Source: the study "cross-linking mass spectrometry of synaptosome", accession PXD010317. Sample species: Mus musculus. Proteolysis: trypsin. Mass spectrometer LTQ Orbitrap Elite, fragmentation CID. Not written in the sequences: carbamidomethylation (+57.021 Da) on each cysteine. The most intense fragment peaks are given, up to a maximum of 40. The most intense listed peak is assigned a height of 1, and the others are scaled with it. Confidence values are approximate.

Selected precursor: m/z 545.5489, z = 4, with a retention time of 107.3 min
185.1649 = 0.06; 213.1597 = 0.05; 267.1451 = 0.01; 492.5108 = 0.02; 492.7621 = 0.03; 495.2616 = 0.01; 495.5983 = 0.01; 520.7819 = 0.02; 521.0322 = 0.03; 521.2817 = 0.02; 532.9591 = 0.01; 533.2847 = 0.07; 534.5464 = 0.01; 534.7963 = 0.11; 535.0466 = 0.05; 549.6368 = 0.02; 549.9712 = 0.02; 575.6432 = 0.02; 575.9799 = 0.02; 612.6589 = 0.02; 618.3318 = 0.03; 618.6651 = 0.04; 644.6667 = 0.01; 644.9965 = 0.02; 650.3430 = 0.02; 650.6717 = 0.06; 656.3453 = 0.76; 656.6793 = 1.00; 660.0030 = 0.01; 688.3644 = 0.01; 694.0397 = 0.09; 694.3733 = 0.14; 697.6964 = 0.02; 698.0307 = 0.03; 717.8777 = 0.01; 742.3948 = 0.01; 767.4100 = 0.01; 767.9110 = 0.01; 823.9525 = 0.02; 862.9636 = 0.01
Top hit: VLNQQLTNHIRDTLPNFR
Est. probability: 0.90
Formula: C95H155N31O28
Monoisotopic mass: 2178.1658 Da
Matched intensity: 87%
Backbone bonds with an ion: 8 of 17
From protein: Dynamin-3 (Dnm3, Q8BZ98)
Protein's organism: Mus musculus
Observed mass: 2178.166 Da
Residues whose order the peaks leave open: T7-T13, P15-R18
Peak annotations: y(4) (533.2847) | y(4)²⁺ (267.1451) | y(12)²⁺ (742.3948) | y(12)³⁺ (495.2616) | y(13)³⁺ (532.9591) | y(14)²⁺ (862.9636) | y(14)³⁺ (575.6432) | y(15)³⁺ (618.3318) | y(16)³⁺ (656.3453) | y(16)⁴⁺ (492.5108) | y(17)³⁺ (694.0397) | y(17)⁴⁺ (520.7819) | b(2) (213.1597) | b(13)²⁺ (767.4100) | b(14)²⁺ (823.9525) | b(14)³⁺ (549.6368) | a(2) (185.1649) | y(16)⁴⁺ M+1 (492.7621) | y(12)³⁺ M+1 (495.5983) | y(17)⁴⁺ M+1 (521.0322) | y(17)⁴⁺ M+2 (521.2817) | b(14)³⁺ M+1 (549.9712) | y(14)³⁺ M+1 (575.9799) | y(15)³⁺ M+1 (618.6651) | y(16)³⁺ M+1 (656.6793) | y(17)³⁺ M+1 (694.3733) | b(13)²⁺ M+1 (767.9110)